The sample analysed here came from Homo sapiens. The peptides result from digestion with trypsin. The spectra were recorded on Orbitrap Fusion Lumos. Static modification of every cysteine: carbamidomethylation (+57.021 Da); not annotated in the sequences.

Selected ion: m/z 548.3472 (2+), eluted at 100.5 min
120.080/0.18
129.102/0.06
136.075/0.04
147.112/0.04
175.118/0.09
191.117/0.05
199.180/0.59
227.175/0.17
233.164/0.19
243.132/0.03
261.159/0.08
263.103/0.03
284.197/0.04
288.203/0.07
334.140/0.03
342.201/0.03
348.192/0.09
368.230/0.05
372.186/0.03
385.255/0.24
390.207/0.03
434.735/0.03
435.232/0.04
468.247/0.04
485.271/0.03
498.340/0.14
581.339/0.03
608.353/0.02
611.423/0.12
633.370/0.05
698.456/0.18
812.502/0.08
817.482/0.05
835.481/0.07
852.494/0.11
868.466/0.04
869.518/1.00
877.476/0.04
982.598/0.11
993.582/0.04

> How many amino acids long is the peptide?
10 residues long.

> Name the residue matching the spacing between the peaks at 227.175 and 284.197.
The gap amounts to 57.022; the matching residue is glycine (G) at residue mass 57.021.

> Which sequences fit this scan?
LLGNSLLPIR
P(correct): 99%

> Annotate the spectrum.
175.118 -> y1 | 199.180 -> a2 | 227.175 -> b2 | 284.197 -> b3 | 288.203 -> y2 | 368.230 -> y3-NH3 | 372.186 -> LGNS internal | 385.255 -> y3 | 468.247 -> b5-NH3 | 485.271 -> b5 | 498.340 -> y4 | 611.423 -> y5 | 698.456 -> y6 | 812.502 -> y7 | 852.494 -> y8-NH3 | 869.518 -> y8 | 982.598 -> y9

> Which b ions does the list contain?
b2, b3 and b5.

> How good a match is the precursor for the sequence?
The calculated m/z equals 548.3479; accordingly, the error equals -1.2 ppm.

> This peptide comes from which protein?
Tyrosine-protein kinase transmembrane receptor ROR2 (ROR2, Q01974), residues 648 to 657.

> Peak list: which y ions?
y1, y2, y3, y4, y5, y6, y7, y8 and y9.